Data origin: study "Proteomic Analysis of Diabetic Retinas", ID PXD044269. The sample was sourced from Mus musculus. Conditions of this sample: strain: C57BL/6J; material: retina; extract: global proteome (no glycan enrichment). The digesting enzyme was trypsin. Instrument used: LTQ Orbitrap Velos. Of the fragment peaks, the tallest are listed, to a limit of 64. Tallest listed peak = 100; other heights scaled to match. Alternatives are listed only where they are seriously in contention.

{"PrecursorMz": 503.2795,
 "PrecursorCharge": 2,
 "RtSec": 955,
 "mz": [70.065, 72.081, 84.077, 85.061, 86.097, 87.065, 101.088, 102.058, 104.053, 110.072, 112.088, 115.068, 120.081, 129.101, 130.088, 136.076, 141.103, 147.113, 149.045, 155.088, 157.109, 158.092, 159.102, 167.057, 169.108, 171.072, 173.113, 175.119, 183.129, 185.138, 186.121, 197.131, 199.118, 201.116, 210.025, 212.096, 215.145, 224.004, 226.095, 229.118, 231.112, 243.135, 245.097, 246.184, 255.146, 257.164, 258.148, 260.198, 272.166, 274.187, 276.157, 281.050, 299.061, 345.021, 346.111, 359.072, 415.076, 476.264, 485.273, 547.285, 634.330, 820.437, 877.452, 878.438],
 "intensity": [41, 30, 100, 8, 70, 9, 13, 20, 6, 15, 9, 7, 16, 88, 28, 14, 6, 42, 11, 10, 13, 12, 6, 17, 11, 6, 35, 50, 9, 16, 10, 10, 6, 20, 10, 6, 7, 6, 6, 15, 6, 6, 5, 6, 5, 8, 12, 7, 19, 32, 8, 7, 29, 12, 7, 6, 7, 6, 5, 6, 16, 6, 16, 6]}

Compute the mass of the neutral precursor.
Neutral mass = 2 × (m/z − 1.00728) = 1004.544 Da.

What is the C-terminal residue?
Arginine, symbol R.

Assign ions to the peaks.
imm V	72.081
imm L/I	86.097
imm M	104.053
imm R-NH3	112.088
y1-H2O	157.109
y1-NH3	158.092
y1	175.119
b2	186.121
b3-H2O	255.146
y4	476.264
y6	634.330
y8	820.437
y9	877.452

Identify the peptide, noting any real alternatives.
KGSVSALMGR (confident)

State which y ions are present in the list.
y1, y4, y6, y8 and y9.

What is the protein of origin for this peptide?
Cullin-4A (Cul4a, Q3TCH7), residues 8 to 17.

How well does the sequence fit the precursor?
The theoretical m/z is 503.2791, which gives an error of +0.7 ppm.